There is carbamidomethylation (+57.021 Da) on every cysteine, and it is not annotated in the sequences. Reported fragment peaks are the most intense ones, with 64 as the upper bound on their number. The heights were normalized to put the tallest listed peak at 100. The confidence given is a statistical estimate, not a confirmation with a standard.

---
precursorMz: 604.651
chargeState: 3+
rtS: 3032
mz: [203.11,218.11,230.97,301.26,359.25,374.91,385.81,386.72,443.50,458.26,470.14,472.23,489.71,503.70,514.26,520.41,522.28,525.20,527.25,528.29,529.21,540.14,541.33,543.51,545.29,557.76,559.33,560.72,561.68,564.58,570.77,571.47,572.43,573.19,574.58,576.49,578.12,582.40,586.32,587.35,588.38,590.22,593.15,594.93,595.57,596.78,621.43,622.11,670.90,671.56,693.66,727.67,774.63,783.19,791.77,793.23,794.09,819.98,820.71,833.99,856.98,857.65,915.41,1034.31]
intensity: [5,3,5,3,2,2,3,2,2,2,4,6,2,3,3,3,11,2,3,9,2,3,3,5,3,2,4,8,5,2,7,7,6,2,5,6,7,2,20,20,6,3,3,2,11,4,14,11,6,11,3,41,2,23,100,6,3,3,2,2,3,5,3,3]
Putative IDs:
#1 VMQLVSDFFGGKELNK | confident
Modifications: none
Elemental formula: C82H130N20O24S
Intensity explained: 49%
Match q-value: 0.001
Order not shown by the fragments: S6-D7, F8-K16
Peak annotations: 203.11 is a2 | 230.97 is b2 | 359.25 is b3 | 472.23 is b4 | 520.41 is y9²⁺ | 522.28 is y14-H2O³⁺ or y14-NH3³⁺ | 528.29 is y14³⁺ | 621.43 is y11²⁺ | 670.90 is y12²⁺ | 727.67 is y13²⁺ | 783.19 is y14-NH3²⁺ | 791.77 is y14²⁺ | 856.98 is y15²⁺

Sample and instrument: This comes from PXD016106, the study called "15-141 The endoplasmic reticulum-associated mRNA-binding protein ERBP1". The sample comes from Trypanosoma brucei. The study characterises the Trypanosoma brucei ER-associated mRNA-binding protein ERBP1. Proteins co-purifying with TAP-tagged ERBP1 from bloodstream-form cells were identified by LC-MS in three independent experiments, with TAP-GFP cell lines as control. Sample details: material: bloodstream-form cells, affinity-purified protein complexes; extract: tandem affinity purification eluate. Digestion of the proteins employed trypsin. The fragmentation method was CID, and the measurements were made on LTQ Orbitrap. Fragment masses are of low resolution, good to about 0.5 m/z.